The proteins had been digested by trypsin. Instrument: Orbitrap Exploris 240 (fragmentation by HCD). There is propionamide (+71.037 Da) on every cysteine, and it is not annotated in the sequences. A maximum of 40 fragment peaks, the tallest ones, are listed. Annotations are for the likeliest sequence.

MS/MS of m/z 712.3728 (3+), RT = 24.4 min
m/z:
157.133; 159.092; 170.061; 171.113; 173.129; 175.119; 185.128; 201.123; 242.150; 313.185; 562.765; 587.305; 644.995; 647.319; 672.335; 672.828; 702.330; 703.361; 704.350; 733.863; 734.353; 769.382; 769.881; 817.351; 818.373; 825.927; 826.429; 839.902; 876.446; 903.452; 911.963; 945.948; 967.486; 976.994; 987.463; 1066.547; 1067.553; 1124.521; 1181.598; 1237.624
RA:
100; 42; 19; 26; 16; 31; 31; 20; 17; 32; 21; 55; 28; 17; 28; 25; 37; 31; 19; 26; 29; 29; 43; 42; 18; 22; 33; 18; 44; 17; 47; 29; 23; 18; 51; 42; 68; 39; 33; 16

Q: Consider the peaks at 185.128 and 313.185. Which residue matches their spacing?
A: Observed difference: 128.057. Matching residue: glutamine (Q). Residue mass: 128.059.

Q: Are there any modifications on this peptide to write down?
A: No, there is none to report.

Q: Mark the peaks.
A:
175.12 → y1
587.31 → y4
702.33 → y5
817.35 → y6
987.46 → y8
1124.52 → y9
562.77 → y9++
1237.62 → y10
733.86 → y12++
769.38 → y13++
825.93 → y14++
876.45 → y15++
911.96 → y16++
185.13 → b2
313.19 → b3
903.45 → y16-NH3++
967.49 → y17-NH3++
157.13 → a2
171.11 → internal GI
242.15 → internal LQ
769.88 → y13++ isotope
826.43 → y14++ isotope

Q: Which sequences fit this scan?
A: ALQATLATQLHGIDDHFQR
Conf.: confident

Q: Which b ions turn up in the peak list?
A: b2 and b3.